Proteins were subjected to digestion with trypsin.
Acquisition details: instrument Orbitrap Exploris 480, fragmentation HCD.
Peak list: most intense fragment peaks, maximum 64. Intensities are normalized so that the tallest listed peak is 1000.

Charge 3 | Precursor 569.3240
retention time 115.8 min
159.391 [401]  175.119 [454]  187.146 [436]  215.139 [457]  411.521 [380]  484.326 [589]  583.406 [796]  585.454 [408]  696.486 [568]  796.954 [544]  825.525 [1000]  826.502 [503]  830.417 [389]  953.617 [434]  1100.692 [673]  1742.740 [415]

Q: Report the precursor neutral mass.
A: Applying (m/z − 1.00728) × 3 yields 1704.950 Da.

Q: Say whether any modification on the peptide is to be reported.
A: No modification to report.

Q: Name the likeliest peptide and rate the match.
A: ITDFEFKELVVLPR - 99%

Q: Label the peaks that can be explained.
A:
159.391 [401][unknown]  175.119 [454][y1]  187.146 [436][a2]  215.139 [457][b2]  411.521 [380][unknown]  484.326 [589][y4]  583.406 [796][unknown]  585.454 [408][unknown]  696.486 [568][y6]  796.954 [544][unknown]  825.525 [1000][y7]  826.502 [503][unknown]  830.417 [389][unknown]  953.617 [434][y8]  1100.692 [673][y9]  1742.740 [415][unknown]

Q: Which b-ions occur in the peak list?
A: b2.

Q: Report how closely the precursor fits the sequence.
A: Calculation gives m/z 569.3223, hence an error of +3.0 ppm.

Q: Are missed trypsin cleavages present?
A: Missed cleavage count: 1; located after K7.

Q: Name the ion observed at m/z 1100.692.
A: The identity of the m/z 1100.692 peak is y9: the last 9 residues (FKELVVLPR), charge 1+.